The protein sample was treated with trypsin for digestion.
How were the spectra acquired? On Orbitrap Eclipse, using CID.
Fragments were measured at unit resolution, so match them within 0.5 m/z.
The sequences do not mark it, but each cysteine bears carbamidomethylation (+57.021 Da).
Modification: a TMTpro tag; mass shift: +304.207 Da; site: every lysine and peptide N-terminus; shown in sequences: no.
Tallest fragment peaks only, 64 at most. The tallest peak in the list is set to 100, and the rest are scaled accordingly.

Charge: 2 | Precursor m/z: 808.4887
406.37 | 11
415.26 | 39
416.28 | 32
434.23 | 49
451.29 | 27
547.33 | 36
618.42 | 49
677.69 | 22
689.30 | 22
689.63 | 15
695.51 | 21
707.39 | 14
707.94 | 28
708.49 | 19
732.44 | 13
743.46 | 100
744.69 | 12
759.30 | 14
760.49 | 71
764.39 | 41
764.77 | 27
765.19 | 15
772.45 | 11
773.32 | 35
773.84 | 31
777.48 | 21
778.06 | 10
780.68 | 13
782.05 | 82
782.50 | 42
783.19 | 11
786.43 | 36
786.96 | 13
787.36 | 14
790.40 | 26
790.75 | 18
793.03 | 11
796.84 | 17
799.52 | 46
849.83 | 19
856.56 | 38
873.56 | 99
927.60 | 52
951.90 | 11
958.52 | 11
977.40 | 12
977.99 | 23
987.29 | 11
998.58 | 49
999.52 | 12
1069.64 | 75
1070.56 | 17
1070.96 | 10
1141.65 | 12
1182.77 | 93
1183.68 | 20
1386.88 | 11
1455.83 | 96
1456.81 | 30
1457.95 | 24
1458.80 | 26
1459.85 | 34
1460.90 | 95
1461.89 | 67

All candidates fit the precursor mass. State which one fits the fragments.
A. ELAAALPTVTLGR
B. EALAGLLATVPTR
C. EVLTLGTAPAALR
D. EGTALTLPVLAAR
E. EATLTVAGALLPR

ELAAALPTVTLGR, candidate A. The matched b and y ions number 12 for A, 6 for B, 2 for C, 2 for D and 3 for E.

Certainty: 99%
Fragment ions: 406.37 = a1; 434.23 = b1; 547.33 = b2; 618.42 = b3; 689.30 = b4; 732.44 = a5; 743.46 = y7; 760.49 = b5; 799.52 = parent-H2O²⁺; 856.56 = y8; 873.56 = b6; 927.60 = y9; 998.58 = y10; 999.52 = y10 iso1; 1069.64 = y11; 1070.56 = y11 iso1; 1182.77 = y12; 1183.68 = y12 iso1